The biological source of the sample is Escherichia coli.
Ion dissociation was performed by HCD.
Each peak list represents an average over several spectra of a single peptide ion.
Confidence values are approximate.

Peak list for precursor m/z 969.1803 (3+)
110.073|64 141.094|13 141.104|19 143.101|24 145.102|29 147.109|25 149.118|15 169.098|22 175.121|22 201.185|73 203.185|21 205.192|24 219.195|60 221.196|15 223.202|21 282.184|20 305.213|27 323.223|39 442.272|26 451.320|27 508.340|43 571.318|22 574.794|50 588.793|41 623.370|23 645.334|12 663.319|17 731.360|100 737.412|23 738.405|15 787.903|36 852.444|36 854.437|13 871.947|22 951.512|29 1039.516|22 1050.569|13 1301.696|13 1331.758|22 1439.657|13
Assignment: [iTRAQ8plex]-HEGPEGAGHLGDLPALVVN[Deamidated]NDGK[iTRAQ8plex] (confidence 0.55) / [iTRAQ8plex]-HEGPEGAGHLGDLPALVVNN[Deamidated]DGK[iTRAQ8plex] (confidence 0.45)
Species: Escherichia coli
Peak assignments, taking the likeliest candidate:
110.073|64[immonium H] 141.094|13[unassigned] 141.104|19[int(PA-28)] 143.101|24[unassigned] 145.102|29[unassigned] 147.109|25[unassigned] 149.118|15[unassigned] 169.098|22[int(PA)] 175.121|22[unassigned] 201.185|73[unassigned] 203.185|21[unassigned] 205.192|24[unassigned] 219.195|60[unassigned] 221.196|15[unassigned] 223.202|21[unassigned] 282.184|20[int(LPA)] 305.213|27[whole tag] 323.223|39[unassigned] 442.272|26[b1] 451.320|27[y1] 508.340|43[y2] 571.318|22[b2] 574.794|50[unassigned] 588.793|41[b9(2+)] 623.370|23[y3] 645.334|12[b10(2+)] 663.319|17[unassigned] 731.360|100[b12(2+)] 737.412|23[y4] 738.405|15[y4+i] 787.903|36[b13(2+)] 852.444|36[y5] 854.437|13[b5] 871.947|22[b15(2+)] 951.512|29[y6] 1039.516|22[b8] 1050.569|13[y7] 1301.696|13[unassigned] 1331.758|22[y10] 1439.657|13[unassigned]